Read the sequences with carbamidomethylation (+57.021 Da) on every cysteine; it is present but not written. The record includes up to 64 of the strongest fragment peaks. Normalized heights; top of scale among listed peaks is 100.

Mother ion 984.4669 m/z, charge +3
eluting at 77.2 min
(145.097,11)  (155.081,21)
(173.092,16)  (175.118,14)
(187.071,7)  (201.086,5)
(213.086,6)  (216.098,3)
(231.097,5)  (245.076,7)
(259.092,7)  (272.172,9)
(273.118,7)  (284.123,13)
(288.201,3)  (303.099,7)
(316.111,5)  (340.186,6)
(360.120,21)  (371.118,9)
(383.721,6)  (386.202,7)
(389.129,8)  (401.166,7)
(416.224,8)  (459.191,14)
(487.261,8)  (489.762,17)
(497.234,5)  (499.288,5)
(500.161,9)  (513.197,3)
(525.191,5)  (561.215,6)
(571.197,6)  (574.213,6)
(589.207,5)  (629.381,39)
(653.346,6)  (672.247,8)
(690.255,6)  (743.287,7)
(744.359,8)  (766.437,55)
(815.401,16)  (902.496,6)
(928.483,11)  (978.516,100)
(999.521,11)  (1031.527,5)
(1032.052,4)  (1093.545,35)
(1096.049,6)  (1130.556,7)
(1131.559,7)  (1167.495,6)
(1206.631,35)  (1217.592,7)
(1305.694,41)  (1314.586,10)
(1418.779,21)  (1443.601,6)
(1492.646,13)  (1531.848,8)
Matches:
* ATEGSDEAEEEGSQLIVLDPDHPLMIR [almost certain]
Calculated monoisotopic mass: 2950.3866 Da; Precursor mass error: -2.6 ppm; Intensity explained: 71%; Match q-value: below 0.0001; Order not fixed by the main ion series: A1-T2, E3-D6, G12-Q14, P20-D21, P23-M25
Peaks accounted for:
175.118 y1
288.201 y2
629.381 y5
766.437 y6
383.721 y6++
978.516 y8
489.762 y8++
1093.545 y9
1206.631 y10
1305.694 y11
653.346 y11++
1418.779 y12
1531.848 y13
902.496 y16++
1031.527 y18++
1096.049 y19++
1131.559 y20++
173.092 b2
561.215 b6
690.255 b7
155.081 b2-H2O
284.123 b3-H2O
672.247 b7-H2O
743.287 b8-H2O
145.097 a2
187.071 int EG
201.086 int EA
213.086 int DP
216.098 int SQ
231.097 int TE
245.076 int DE
259.092 int EE
273.118 int GSQ
316.111 int DEA
386.202 int GSQL
389.129 int EGSD

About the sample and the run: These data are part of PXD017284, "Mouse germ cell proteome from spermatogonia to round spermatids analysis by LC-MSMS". Origin (species): Mus musculus. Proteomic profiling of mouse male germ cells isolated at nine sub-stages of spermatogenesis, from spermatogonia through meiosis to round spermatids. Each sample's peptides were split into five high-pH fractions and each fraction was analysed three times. The sample: material: male germ cells; time: round spermatids; fraction: fraction 1. Proteins were digested with trypsin. Instrument: Q Exactive HF (fragmentation by HCD).